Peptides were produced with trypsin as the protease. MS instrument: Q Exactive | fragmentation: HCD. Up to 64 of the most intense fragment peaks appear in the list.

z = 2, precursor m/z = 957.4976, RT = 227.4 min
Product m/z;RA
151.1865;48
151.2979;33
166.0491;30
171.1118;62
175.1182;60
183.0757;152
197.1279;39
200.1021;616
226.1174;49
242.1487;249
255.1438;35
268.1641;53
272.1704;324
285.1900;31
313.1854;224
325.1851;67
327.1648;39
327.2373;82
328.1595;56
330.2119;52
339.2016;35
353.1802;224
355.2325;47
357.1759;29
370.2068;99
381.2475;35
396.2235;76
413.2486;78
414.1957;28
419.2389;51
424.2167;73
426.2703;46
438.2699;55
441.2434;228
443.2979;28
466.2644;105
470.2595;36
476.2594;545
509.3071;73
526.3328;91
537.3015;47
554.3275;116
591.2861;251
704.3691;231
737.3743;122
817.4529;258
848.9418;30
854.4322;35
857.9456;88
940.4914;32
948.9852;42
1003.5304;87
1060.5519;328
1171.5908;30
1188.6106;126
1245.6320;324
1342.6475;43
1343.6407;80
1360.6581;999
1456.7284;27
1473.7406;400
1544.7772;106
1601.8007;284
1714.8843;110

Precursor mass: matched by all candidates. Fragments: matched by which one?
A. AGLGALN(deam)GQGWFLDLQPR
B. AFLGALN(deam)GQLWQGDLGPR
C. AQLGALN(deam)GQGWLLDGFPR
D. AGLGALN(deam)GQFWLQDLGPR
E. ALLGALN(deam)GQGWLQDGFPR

C
For the b and y ions, the match counts are 5 for A, 2 for B, 24 for C, 5 for D and 7 for E.

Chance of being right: 99%
Fragment annotation: 175.1182 = y1+, 272.1704 = y2+, 419.2389 = y3+, 476.2594 = y4+, 591.2861 = y5+, 704.3691 = y6+, 817.4529 = y7+, 1003.5304 = y8+, 1060.5519 = y9+, 1188.6106 = y10+, 1245.6320 = y11+, 1360.6581 = y12+, 1473.7406 = y13+, 737.3743 = y13++, 1544.7772 = y14+, 1601.8007 = y15+, 1714.8843 = y16+, 857.9456 = y16++, 200.1021 = b2+, 313.1854 = b3+, 370.2068 = b4+, 441.2434 = b5+, 554.3275 = b6+, 854.4322 = b9+, 255.1438 = y2-NH3+, 1171.5908 = y10-NH3+, 1342.6475 = y12-H2O+, 1343.6407 = y12-NH3+, 848.9418 = y16-H2O++, 183.0757 = b2-NH3+, 353.1802 = b4-NH3+, 424.2167 = b5-NH3+, 537.3015 = b6-NH3+, 285.1900 = a3+, 413.2486 = a5+, 526.3328 = a6+, 948.9852 = precursor-NH3++, 171.1118 = internal LG, 242.1487 = internal QL, 355.2325 = internal LGAL, 357.1759 = internal GALN(deam), 414.1957 = internal LN(deam)GQ